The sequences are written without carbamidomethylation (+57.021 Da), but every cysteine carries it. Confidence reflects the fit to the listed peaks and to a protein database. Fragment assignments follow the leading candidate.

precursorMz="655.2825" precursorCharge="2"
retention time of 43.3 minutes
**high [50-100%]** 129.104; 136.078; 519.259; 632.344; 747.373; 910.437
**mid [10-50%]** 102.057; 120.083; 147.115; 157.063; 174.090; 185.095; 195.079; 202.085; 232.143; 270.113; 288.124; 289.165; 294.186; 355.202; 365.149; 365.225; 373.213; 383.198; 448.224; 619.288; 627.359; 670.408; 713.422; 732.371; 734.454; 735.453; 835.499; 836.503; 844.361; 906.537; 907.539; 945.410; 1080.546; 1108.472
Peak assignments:
120.08,immonium F
129.10,y1-H2O
136.08,immonium Y
147.12,y1
174.09,a2
202.09,b2
294.19,y2
365.15,b3
365.23,y3
844.36,y7
945.41,y8
1108.47,y9
Match: NSYTGCMMAFK
Assignment confidence: 0.99
Calculated mass: 1308.5301 Da
Precursor error: +15.5 ppm
Bond coverage: 6 of 10
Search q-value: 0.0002
Source protein: Glycosyltransferase family 2 protein (CKN69_00245, A0A2R7ZXP6)
Protein's organism: Carnobacterium divergens
Precursor neutral mass: 1308.550 Da
Further peaks fit a co-eluting peptide: ETGLYDLASEGR/2 at m/z 655.82, with y2 232.14, b3 288.12, y5 519.26, y6 632.34, y7 747.37, y8 910.44, y10 1080.55

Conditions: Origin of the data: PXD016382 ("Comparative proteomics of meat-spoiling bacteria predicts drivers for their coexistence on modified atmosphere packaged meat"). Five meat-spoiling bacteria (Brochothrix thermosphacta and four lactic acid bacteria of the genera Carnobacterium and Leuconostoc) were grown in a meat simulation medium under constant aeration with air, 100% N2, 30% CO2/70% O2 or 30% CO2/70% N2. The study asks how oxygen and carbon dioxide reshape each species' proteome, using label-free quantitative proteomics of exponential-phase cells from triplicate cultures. Conditions of this sample: material: bacterial cells; medium: meat simulation medium; time: exponential growth phase. Proteolysis was carried out with trypsin. Instrument: Q Exactive HF-X; fragmentation: HCD.